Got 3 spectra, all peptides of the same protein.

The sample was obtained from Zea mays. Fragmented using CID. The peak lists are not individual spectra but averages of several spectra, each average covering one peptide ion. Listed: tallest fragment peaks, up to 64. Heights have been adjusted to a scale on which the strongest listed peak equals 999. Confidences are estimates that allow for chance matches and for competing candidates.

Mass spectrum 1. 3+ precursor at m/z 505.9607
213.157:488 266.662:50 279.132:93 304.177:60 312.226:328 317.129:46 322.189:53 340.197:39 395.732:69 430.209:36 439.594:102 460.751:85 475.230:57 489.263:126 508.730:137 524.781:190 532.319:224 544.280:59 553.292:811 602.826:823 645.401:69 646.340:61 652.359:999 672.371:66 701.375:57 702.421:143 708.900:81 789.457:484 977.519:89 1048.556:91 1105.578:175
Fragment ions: 213.157 b2, 266.662 y5^2, 312.226 b3, 317.129 int(GAGM), 460.751 y9^2, 489.263 y10^2, 524.781 y11^2, 532.319 y5, 544.280 y12-18^2, 553.292 y12^2, 602.826 y13^2, 645.401 y6, 652.359 y14^2, 702.421 y7, 708.900 y15^2, 789.457 y8, 977.519 y10, 1048.556 y11, 1105.578 y12
Best hit: VIVVGAGMSGISAAKR
Assignment confidence: 99%

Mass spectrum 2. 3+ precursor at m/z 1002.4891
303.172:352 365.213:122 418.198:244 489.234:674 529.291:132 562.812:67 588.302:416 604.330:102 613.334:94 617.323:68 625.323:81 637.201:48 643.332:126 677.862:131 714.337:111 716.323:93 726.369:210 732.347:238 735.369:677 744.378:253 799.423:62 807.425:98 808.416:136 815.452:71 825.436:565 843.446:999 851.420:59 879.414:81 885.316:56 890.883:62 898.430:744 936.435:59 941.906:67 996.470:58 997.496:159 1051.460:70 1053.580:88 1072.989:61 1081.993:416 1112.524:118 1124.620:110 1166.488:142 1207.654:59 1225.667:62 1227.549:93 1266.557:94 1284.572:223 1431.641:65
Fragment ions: 303.172 y2, 418.198 y3, 489.234 y4, 529.291 b5, 588.302 y5, 617.323 int(PLATFS), 625.323 b6-18, 643.332 b6, 716.323 y12^2, 726.369 b7-18, 735.369 y6, 744.378 b7, 815.452 a8, 825.436 b8-18, 843.446 b8, 890.883 y15^2, 898.430 y7, 996.470 precursor-18^3, 997.496 y8, 1053.580 b10, 1072.989 y19-18^2, 1081.993 y19^2, 1112.524 y9, 1124.620 b11, 1207.654 b12-18, 1225.667 b12, 1227.549 y10, 1266.557 y11-18, 1284.572 y11, 1431.641 y12
Best hit: VTSLQNTVPLATFSDFGDDVYFVADQR
Assignment confidence: 99%

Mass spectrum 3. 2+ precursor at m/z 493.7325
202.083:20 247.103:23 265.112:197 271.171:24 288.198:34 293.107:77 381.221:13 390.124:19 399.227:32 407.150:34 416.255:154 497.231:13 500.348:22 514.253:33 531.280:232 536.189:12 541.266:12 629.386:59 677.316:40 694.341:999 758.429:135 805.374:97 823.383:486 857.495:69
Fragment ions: 265.112 a2, 271.171 y2-17, 288.198 y2, 293.107 b2, 399.227 y3-17, 407.150 int(YDQ), 416.255 y3, 514.253 y4-17, 531.280 y4, 536.189 int(EYDQ), 677.316 y5-17, 694.341 y5, 805.374 y6-18, 823.383 y6
Best hit: YEYDQLR
Assignment confidence: 99%

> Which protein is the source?
Polyamine oxidase 1 (MPAO1, O64411).

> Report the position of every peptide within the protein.
VIVVGAGMSGISAAKR (35-50), VTSLQNTVPLATFSDFGDDVYFVADQR (205-231), YEYDQLR (441-447).

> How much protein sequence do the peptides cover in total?
Coverage = 50/500 residues = 10%.